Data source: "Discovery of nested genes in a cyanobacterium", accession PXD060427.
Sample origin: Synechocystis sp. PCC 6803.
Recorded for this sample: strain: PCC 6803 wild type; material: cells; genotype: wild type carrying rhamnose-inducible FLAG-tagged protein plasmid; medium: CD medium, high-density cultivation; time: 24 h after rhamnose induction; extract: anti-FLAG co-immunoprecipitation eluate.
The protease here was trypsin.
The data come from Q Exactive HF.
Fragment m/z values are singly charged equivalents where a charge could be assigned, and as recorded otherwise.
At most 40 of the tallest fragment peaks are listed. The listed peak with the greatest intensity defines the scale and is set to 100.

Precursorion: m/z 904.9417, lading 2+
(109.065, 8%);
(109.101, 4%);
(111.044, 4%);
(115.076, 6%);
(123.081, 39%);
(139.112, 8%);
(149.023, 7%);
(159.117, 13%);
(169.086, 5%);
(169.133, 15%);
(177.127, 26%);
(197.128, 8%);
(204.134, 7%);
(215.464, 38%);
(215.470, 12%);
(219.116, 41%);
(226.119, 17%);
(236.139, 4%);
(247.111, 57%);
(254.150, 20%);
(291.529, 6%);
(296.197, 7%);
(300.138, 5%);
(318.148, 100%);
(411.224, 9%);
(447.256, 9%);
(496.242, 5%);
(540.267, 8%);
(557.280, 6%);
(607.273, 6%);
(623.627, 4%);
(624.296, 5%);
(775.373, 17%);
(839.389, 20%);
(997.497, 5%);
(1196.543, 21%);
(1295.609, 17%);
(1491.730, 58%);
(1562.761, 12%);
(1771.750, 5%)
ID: M[Oxidation]VAPVVDEISQQYEGK 99%
PTMs: oxidation on M1; Molecular formula: C78H125N19O28S; Precursor mass error: +1.5 ppm; Matched intensity: 63%; Bonds covered: 8 of 15; Protein's organism: Synechocystis sp.; Precursor neutral mass: 1807.869 Da
Identified fragments:
(109.065, 8%) "n/a";
(109.101, 4%) "n/a";
(111.044, 4%) "n/a";
(115.076, 6%) "n/a";
(123.081, 39%) "n/a";
(139.112, 8%) "n/a";
(149.023, 7%) "n/a";
(159.117, 13%) "n/a";
(169.086, 5%) "n/a";
(169.133, 15%) "int(PV-CO)";
(177.127, 26%) "n/a";
(197.128, 8%) "int(PV)";
(204.134, 7%) "y2+";
(215.464, 38%) "n/a";
(215.470, 12%) "n/a";
(219.116, 41%) "a2+";
(226.119, 17%) "n/a";
(236.139, 4%) "n/a";
(247.111, 57%) "b2+";
(254.150, 20%) "b3-CH4SO+";
(291.529, 6%) "n/a";
(296.197, 7%) "int(PVV)";
(300.138, 5%) "b3-H2O+";
(318.148, 100%) "b3+";
(411.224, 9%) "int(PVVD)";
(447.256, 9%) "n/a";
(496.242, 5%) "y4+";
(540.267, 8%) "int(PVVDE)";
(557.280, 6%) "n/a";
(607.273, 6%) "y5-NH3+";
(623.627, 4%) "n/a";
(624.296, 5%) "y5+";
(775.373, 17%) "n/a";
(839.389, 20%) "y7+";
(997.497, 5%) "n/a";
(1196.543, 21%) "y10+";
(1295.609, 17%) "y11+";
(1491.730, 58%) "y13+";
(1562.761, 12%) "y14+";
(1771.750, 5%) "n/a"